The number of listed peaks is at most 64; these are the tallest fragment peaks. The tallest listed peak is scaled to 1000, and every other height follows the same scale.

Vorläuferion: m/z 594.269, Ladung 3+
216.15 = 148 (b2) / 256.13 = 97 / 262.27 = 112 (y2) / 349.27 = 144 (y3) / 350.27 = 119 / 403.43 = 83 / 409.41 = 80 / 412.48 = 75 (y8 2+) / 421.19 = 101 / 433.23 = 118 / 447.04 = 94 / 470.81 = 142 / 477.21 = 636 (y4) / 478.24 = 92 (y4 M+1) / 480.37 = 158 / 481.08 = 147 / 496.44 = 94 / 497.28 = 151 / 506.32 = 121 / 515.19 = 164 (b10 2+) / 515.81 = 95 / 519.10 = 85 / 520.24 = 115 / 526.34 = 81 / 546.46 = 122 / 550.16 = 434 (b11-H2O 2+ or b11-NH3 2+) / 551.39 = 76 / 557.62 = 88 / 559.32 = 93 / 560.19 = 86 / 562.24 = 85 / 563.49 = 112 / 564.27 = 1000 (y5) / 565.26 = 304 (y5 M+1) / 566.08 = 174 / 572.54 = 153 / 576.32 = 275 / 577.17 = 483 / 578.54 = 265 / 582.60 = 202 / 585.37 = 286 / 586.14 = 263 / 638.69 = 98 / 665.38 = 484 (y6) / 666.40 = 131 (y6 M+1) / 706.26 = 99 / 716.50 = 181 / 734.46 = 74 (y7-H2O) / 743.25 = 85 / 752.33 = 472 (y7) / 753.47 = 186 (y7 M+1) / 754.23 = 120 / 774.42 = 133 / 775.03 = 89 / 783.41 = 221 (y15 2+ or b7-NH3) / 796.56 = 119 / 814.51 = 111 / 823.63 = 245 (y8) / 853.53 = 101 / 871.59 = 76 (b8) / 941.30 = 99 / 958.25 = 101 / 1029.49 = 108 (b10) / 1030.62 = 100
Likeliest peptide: (+57.02)-SAPKEDDASASTSQSSR, probability 0.60 / none of these, probability 0.40
Measured neutral mass: 1779.785 Da

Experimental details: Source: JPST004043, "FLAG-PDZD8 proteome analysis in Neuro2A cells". Sample species: Mus musculus. Conditions of this sample: strain: Neuro2A; material: anti-FLAG immunoprecipitate from whole cell extract; extract: anti-FLAG affinity purification, SDS-PAGE. The peptides come from proteins digested with trypsin. Recorded on LTQ Orbitrap. Fragment m/z values are accurate only to about 0.5.